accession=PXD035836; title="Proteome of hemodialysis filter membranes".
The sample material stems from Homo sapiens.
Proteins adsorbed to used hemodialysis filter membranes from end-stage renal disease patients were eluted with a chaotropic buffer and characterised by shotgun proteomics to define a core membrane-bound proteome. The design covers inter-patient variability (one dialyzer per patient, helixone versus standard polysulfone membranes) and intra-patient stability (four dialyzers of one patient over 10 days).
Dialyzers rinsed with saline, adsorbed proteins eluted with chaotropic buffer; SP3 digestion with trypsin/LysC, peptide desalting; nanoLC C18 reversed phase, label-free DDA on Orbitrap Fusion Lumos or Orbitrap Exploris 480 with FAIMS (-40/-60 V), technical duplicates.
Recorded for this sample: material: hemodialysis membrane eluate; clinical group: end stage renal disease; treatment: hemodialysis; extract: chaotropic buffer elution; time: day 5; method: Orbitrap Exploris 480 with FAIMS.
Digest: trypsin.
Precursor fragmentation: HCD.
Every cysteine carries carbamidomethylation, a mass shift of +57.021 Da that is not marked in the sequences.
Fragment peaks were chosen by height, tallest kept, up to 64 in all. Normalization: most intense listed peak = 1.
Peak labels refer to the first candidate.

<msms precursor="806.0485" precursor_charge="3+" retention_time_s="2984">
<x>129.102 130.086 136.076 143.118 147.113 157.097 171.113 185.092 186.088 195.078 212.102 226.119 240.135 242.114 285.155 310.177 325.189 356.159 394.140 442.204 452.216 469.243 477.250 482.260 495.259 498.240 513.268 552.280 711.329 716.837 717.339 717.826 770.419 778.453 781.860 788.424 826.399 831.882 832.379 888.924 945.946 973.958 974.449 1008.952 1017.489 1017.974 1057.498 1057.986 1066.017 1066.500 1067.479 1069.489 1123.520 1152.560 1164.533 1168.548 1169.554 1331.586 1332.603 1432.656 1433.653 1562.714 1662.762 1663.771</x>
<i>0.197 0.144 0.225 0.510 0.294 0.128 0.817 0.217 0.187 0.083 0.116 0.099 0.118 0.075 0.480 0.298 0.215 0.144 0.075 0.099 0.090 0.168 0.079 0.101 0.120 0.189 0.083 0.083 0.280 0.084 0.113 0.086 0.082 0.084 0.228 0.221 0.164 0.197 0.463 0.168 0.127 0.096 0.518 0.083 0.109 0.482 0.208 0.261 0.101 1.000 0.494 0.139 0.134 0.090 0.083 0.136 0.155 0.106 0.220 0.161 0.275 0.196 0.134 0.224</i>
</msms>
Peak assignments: 1066.50 y19^2+ | 171.11 b2 | 974.45 y17^2+ | 143.12 a2 | 1067.48 b11-H2O | 1017.97 y18^2+ | 285.16 b3 | 310.18 y2 | 147.11 y1 | 711.33 y19^3+ | 1433.65 y12 13C | 1057.99 y19-NH3^2+ | 136.08 imm. Y | 1663.77 y14 13C | 185.09 int(PS) | 1057.50 y19-H2O^2+ | 129.10 y1-H2O | 831.88 y14^2+ | 498.24 y4 | 186.09 int(AN) | 469.24 b5 | 826.40 y7 | 1432.66 y12 | 1169.55 y10 13C | 356.16 int(NPSG) | 130.09 y1-NH3 | 1069.49 y9 | 1168.55 y10 | 1662.76 y14 | 1123.52 y20^2+ | 157.10 int(PS-CO) | 945.95 y16^2+ | 717.34 y12^2+ 13C | 1331.59 y11 | 452.22 b5-NH3 | 716.84 y12^2+ | 1008.95 y18-H2O^2+ | 242.11 int(PSG)
Best hit: VANPSGN(+0.98)LTETYVQDRGDGMYK
Assignment confidence: tentative, 40%
Next best: VANPSGNLTETYVQ(+0.98)DRGDGMYK (speculative, 5%)